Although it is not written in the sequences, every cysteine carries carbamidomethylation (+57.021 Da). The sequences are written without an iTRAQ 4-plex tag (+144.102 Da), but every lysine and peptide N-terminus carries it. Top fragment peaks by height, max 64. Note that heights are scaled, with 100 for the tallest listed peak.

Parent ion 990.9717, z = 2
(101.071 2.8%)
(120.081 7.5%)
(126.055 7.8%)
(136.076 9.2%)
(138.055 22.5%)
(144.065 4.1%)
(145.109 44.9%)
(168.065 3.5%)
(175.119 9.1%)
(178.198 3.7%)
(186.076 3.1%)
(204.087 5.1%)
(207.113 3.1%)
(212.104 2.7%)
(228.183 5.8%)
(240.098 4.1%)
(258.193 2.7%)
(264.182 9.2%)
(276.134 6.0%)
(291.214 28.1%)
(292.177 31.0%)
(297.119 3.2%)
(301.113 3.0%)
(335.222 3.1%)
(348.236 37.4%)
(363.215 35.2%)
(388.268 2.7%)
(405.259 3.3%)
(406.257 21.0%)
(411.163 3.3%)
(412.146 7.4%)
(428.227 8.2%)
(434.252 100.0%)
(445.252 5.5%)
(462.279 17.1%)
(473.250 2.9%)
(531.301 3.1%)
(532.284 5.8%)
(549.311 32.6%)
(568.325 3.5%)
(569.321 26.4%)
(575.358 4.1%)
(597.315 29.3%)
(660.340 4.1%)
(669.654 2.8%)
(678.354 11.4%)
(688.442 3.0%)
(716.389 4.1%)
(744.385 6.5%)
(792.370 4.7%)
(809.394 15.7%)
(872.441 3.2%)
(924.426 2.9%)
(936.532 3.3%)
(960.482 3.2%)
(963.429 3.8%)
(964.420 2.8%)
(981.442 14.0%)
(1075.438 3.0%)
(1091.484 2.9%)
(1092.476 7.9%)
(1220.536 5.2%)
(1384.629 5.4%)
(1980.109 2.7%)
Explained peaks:
434.252  b3
145.109  tag ion
348.236  y2
363.215  b2
549.311  y4
292.177  b1
597.315  b4
291.214  y1
569.321  a4
406.257  a3
462.279  y3
809.394  y6
981.442  y8
678.354  y5
264.182  a1
136.076  immonium Y
1092.476  y9-17
120.081  immonium F
744.385  b5
276.134  int. FQ
532.284  y4-17
445.252  y3-17
1384.629  y11
1220.536  y10-17
792.370  y6-17
716.389  a5
660.340  y5-18
963.429  y8-18
872.441  b6
531.301  y4-18
335.222  a2
301.113  int. QGD
924.426  y7
1091.484  y9-18
964.420  y8-17
101.071  immonium Q
Suggested sequence: FAAYFQQGDMESNGK
How sure: almost certain
Mods: only the fixed ones | Formula: C82[13C]6H129N21[15N]2O27S | Precursor mass error: -0.1 ppm | Matched intensity: 80% | Backbone bonds with an ion: 14 of 14 | Neutral mass: 1979.929 Da | Stretches of unproven order: none

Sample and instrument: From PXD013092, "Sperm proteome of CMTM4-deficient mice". Derived from Mus musculus. Recorded for this sample: material: sperm; itraq mix: Cmtm4 knockout and wild type. Proteins were digested with trypsin. The mass spectrometer used for acquisition was Q Exactive.